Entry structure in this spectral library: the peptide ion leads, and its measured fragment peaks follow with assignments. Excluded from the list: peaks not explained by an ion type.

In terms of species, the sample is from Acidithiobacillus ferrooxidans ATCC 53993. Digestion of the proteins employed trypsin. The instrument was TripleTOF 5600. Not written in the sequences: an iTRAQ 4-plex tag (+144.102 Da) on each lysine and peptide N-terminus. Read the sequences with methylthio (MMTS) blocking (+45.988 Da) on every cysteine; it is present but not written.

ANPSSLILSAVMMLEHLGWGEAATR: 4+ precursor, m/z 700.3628
110.0713,15 = Imm-H;
175.1181,6 = y(1);
216.1467,8 = b(1);
231.1149,8 = internal-VM;
235.0921,7 = internal-MM-CO;
244.1072,6 = internal-GW;
249.0980,11 = internal-EH-H2O;
251.1492,8 = internal-HL;
258.1438,15 = internal-SAV;
259.1425,8 = y(2)-NH3;
263.0882,9 = internal-MM;
267.1084,12 = internal-EH;
330.1878,52 = b(2);
347.2016,5 = y(3);
380.1911,15 = internal-LEH;
389.1804,7 = internal-SAVM;
418.2386,23 = y(4);
427.2426,10 = b(3);
486.2748,7 = a(4);
496.2613,16 = b(4)-H2O;
511.2289,8 = internal-MLEH;
514.2693,23 = b(4);
573.3088,10 = a(5);
583.2925,94 = b(5)-H2O;
601.3022,64 = b(5);
604.2968,31 = y(6);
686.3907,16 = a(6);
696.3732,74 = b(6)-H2O;
714.3867,72 = b(6);
790.3801,17 = y(7);
827.4656,34 = b(7);
830.3804,6 = y(8)-NH3;
847.4016,100 = y(8);
960.4761,63 = y(9);
1009.5811,6 = b(9)-H2O;
1080.5204,6 = y(10)-NH3;
1097.5475,6 = y(10);
1208.5802,9 = y(11)-H2O;
1226.5864,37 = y(11);
1339.6820,28 = y(12);
1470.7151,21 = y(13);
1601.7500,12 = y(14)
Match confidence: 99%

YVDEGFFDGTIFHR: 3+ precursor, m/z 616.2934
110.0717,21 = Imm-H;
120.0802,100 = Imm-F;
145.1094,30 = cleaved tag;
175.1172,18 = y(1);
280.1770,13 = a(1);
285.1342,10 = internal-FH;
295.1510,12 = y(2)-NH3;
308.1714,35 = b(1);
407.2327,18 = b(2);
442.2172,17 = y(3)-NH3;
459.2413,25 = y(3);
522.2651,73 = b(3);
572.3245,18 = y(4);
623.3157,7 = a(4);
651.3076,25 = b(4);
673.3792,12 = y(5);
708.3268,53 = b(5);
713.3702,9 = y(6)-NH3;
730.3952,65 = y(6);
827.4037,32 = y(7)-H2O;
845.4250,43 = y(7);
855.3886,20 = b(6);
992.4818,16 = y(8)
Match confidence: 99%

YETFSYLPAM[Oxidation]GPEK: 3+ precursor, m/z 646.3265
120.0812,16 = Imm-F;
136.0764,39 = Imm-Y;
145.1109,28 = cleaved tag;
280.1775,15 = a(1);
291.2172,71 = y(1);
308.1700,28 = b(1);
409.2147,19 = a(2);
437.2176,32 = b(2);
517.3104,53 = y(3);
520.2523,45 = b(3)-H2O;
538.2637,36 = b(3);
574.3278,86 = y(4);
657.3665,43 = y(5)-CH4SO;
667.3109,24 = b(4)-H2O;
685.3386,46 = b(4);
728.4053,41 = y(6)-CH4SO;
754.3570,100 = b(5)-H2O;
772.3749,48 = b(5);
792.4070,21 = y(6);
825.4589,56 = y(7)-CH4SO;
917.4123,27 = b(6)-H2O;
935.4410,28 = b(6);
1048.5092,13 = b(7)
Match confidence: 99%